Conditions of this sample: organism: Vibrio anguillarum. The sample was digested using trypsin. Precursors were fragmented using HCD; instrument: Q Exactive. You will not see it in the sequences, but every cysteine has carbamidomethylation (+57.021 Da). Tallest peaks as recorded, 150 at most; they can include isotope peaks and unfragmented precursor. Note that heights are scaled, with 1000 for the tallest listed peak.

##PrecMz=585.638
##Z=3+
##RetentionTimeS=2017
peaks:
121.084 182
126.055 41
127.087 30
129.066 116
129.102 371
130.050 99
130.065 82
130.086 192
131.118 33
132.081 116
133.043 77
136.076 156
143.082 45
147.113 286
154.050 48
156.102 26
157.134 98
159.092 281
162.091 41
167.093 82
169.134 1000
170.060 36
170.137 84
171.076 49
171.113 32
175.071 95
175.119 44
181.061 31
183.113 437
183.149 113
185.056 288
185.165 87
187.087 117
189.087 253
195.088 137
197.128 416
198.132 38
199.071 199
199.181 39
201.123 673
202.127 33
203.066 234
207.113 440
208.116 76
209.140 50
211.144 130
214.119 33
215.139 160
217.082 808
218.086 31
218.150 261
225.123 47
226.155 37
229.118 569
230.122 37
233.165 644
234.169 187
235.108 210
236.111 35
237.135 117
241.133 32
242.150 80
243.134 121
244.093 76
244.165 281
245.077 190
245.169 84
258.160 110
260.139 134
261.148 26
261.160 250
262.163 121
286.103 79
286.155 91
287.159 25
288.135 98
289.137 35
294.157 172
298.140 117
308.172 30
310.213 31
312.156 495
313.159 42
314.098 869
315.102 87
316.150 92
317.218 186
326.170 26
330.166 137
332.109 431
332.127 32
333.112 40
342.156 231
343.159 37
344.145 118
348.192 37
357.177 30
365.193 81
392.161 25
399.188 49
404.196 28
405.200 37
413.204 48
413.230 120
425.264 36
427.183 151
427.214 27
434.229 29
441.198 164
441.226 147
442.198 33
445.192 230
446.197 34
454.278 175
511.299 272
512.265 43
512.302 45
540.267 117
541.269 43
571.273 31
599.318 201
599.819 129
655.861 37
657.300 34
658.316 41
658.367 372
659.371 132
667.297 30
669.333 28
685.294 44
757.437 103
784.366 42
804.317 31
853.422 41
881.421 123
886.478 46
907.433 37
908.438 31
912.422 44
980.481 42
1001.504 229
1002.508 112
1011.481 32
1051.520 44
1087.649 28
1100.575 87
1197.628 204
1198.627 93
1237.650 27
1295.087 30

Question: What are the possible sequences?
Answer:
#1 IDSELPVDEVFGHVAK: confident

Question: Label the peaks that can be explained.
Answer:
int. DSE-H2O 314.098
a2 201.123
b2 229.118
int. PVD 312.156
int. DSE 332.109
y6 658.367
y1-H2O 129.102
y1 147.113
y5 511.299
y2 218.150
int. FGH 342.156
b4 445.192
y9 1001.504
y11 1197.628
y11²⁺ 599.318
y1-NH3 130.086
y3 317.218
y4 454.278
int. GHV 294.157
int. PVDE 441.198
b4-H2O 427.183
int. VFGH 441.226
int. SEL 330.166
y6+i 659.371
y11²⁺+i 599.819
int. VDE 344.145
b5-H2O 540.267
b3-H2O 298.140
y9+i 1002.508
y7 757.437
y11+i 1198.627
b3 316.150
int. DSE-H2O+i 315.102
y10 1100.575
int. GHVA 365.193
y8 886.478
y5+i 512.302
b5-H2O+i 541.269
int. PVD+i 313.159
int. DSE+i 333.112
int. FGH+i 343.159
b2+i 230.122
y12²⁺ 655.861
b4+i 446.197
a2+i 202.127
int. PVDE+i 442.198
int. LPV 310.213
int. HVA 308.172

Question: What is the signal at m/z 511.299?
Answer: The peak at m/z 511.299 belongs to y5, i.e. the last 5 residues (GHVAK), charge 1+.